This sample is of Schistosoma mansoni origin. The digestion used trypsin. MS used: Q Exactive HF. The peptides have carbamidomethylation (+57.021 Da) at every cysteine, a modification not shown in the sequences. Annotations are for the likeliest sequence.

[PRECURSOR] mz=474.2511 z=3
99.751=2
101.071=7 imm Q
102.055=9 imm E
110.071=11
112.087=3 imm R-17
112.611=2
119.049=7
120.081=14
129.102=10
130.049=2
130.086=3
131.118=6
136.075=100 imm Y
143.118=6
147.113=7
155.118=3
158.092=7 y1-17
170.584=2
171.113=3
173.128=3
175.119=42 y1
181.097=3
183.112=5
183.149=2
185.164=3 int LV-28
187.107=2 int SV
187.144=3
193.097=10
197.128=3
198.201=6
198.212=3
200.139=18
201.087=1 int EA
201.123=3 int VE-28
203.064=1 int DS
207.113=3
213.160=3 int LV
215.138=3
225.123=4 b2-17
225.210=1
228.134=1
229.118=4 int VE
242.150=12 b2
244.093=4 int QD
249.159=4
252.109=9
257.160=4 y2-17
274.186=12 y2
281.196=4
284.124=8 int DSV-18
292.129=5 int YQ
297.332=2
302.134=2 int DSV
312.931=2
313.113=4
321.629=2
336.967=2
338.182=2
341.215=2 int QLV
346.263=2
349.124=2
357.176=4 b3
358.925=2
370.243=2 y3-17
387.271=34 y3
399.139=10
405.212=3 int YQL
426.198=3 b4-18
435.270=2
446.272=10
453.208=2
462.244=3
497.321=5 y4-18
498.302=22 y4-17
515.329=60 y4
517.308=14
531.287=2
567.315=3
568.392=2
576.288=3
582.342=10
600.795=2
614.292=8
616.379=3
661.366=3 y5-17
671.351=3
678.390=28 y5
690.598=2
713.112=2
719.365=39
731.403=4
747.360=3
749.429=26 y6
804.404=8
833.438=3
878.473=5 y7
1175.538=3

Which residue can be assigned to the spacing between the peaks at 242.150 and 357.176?
Gap 115.026: aspartate (D), residue mass 115.027.

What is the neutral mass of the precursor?
Take the m/z, subtract 1.00728, multiply what remains by 3, and you get 1419.731 Da.

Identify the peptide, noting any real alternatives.
LQDSVEAYQLVR - 99%

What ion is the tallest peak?
Ion: imm Y. m/z: 136.075. Corresponds to the immonium ion of tyrosine.